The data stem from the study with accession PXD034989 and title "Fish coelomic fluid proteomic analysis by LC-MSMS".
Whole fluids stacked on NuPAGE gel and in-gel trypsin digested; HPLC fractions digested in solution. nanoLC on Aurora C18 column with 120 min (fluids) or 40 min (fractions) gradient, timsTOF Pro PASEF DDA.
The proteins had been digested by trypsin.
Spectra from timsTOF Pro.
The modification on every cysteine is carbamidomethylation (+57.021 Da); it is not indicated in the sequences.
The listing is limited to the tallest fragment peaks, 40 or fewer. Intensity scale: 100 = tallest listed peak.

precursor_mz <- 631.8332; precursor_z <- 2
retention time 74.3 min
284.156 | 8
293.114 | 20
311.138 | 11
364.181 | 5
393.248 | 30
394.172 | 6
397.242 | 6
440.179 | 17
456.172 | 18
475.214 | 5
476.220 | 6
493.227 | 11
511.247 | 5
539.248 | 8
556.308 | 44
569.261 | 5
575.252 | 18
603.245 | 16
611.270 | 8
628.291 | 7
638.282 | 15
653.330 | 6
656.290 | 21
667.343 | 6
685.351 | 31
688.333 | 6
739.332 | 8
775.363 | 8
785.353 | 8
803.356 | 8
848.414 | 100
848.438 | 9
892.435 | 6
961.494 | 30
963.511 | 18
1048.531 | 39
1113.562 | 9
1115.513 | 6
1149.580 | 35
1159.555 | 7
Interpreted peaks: 393.248 y3 +FVK, 556.308 y4 +Y, 685.351 y5 +E, 848.414 y6 +Y, 961.494 y7 +L, 1048.531 y8 +S, 1149.580 y9 +T, 667.343 y5-H2O, 284.156 b3-H2O, 397.242 b4-H2O, 293.114 int. YE, 311.138 int. YF, 440.179 int. EYF, 456.172 int. YEY, 493.227 int. SLYE, 539.248 int. EYFV, 569.261 int. LYEY, 603.245 int. YEYF
Putative peptide: LTSLYEYFVK
ID confidence: 0.99
Modifications: none | Precursor mass error: -6.0 ppm | Bond coverage: 7 of 9